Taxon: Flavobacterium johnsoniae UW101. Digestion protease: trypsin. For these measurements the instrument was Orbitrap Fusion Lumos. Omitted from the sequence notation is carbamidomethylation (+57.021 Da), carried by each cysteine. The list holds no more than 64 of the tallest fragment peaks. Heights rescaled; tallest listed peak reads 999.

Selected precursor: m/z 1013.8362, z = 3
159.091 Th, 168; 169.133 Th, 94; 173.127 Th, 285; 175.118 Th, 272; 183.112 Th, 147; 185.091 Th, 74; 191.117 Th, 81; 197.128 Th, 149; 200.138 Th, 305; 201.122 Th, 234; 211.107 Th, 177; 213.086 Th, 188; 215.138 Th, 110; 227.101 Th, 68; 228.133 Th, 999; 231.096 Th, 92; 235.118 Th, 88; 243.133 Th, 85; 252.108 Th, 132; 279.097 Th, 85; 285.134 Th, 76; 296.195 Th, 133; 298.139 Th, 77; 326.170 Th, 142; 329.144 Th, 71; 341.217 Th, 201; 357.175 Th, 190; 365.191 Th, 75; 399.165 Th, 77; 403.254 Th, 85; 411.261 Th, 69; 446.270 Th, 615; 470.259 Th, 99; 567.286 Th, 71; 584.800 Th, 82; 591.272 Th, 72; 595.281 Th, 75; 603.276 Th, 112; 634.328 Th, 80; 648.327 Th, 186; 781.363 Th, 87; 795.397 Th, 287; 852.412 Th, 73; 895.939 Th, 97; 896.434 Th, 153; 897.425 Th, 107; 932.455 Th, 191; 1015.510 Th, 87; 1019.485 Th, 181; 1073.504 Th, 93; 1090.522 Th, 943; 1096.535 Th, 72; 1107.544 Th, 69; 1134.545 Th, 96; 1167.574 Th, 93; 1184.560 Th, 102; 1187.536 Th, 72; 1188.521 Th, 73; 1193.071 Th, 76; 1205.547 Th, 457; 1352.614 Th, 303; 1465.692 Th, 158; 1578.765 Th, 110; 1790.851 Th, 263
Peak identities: 228.133 b2 | 1090.522 y10 | 446.270 y4 | 200.138 a2 | 795.397 y7 | 175.118 y1 | 341.217 b3 | 932.455 y8 | 357.175 internal-NLE | 213.086 internal-PD | 648.327 y6 | 1019.485 y9 | 211.107 b2-NH3 | 159.091 Imm-W | 197.128 internal-TL-H2O | 326.170 internal-PDI | 252.108 internal-NH | 215.138 internal-TL | 470.259 b4 | 1073.504 y10-NH3 | 231.096 internal-TE | 235.118 internal-HP | 243.133 internal-LE | 285.134 internal-HF | 365.191 internal-INH | 185.091 internal-PD-CO | 1187.536 y11-NH3 | 1096.535 b9-NH3
Match: INLEWTEINHPDILFNASHFSDGTLR
How sure: 90%
Modified residues: none
Elemental formula: C137H203N37O42
Calculated monoisotopic mass: 3038.4886 Da
Mass error: -0.6 ppm
Bonds covered: 10 of 25
Protein: ATPase-like protein (Fjoh_3708, A5FDJ0)
Residues the ladder does not order: I1-N2, W5-N16, S21-D22, G23-L25